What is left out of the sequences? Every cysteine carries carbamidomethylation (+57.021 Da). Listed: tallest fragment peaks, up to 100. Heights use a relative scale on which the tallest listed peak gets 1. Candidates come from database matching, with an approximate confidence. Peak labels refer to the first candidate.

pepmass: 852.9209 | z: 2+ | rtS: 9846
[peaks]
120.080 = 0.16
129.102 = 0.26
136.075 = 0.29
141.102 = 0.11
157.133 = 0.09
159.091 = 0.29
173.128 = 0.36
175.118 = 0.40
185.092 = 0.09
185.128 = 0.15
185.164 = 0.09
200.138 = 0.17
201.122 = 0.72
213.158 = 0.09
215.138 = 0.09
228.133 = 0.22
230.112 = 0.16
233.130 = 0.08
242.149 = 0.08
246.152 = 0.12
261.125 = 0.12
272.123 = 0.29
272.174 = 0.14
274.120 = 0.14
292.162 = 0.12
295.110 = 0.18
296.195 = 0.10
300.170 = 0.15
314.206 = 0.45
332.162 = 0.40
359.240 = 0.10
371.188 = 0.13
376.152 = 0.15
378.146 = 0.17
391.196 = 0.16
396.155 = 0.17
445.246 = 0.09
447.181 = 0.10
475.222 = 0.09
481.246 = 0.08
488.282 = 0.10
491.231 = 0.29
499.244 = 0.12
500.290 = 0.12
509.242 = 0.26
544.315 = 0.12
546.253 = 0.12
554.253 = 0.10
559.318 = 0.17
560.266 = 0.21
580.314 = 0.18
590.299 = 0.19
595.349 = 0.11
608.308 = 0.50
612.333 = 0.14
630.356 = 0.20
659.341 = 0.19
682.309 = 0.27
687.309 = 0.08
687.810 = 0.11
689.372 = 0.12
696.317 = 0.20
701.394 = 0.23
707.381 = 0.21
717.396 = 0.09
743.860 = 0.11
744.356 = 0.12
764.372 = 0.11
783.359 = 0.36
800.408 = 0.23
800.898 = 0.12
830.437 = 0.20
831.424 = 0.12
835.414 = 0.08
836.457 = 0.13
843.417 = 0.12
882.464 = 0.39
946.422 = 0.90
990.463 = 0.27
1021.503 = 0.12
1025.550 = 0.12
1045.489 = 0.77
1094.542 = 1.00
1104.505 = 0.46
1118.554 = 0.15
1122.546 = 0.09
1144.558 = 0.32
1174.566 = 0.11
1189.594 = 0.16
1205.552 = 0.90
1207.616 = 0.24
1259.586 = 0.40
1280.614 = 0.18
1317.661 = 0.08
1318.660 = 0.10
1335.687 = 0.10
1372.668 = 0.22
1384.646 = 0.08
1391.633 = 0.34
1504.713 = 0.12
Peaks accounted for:
| m/z | ion |
|---|---|
| 175.118 | y1 |
| 246.152 | y2 |
| 359.240 | y3 |
| 488.282 | y4 |
| 559.318 | y5 |
| 630.356 | y6 |
| 701.394 | y7 |
| 830.437 | y8 |
| 990.463 | y9 |
| 1104.505 | y10 |
| 1205.552 | y11 |
| 1391.633 | y12 |
| 696.317 | y12++ |
| 1504.713 | y13 |
| 201.122 | b2 |
| 314.206 | b3 |
| 500.290 | b4 |
| 687.309 | y12-H2O++ |
| 687.810 | y12-NH3++ |
| 743.860 | y13-H2O++ |
| 296.195 | b3-H2O |
| 173.128 | a2 |
| 272.123 | int. EAA |
| 159.091 | imm(W) |
| 744.356 | y13-H2O++ 13C |
Match: TVLWTNCEAAAEIAR [near certain]
Mods: only the fixed ones
Formula: C73H117N21O24S
Theoretical neutral mass: 1703.8301 Da
Cleavages seen: 13 of 14
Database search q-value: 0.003
Cleavage: one end was not made by the enzyme
Residues the ladder does not order: T1-V2

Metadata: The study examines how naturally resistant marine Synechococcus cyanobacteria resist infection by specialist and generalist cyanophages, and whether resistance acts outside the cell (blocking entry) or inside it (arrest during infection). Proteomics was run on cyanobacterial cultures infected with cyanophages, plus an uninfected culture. The protease here was trypsin. MS2 spectra: HCD, acquired on Q Exactive.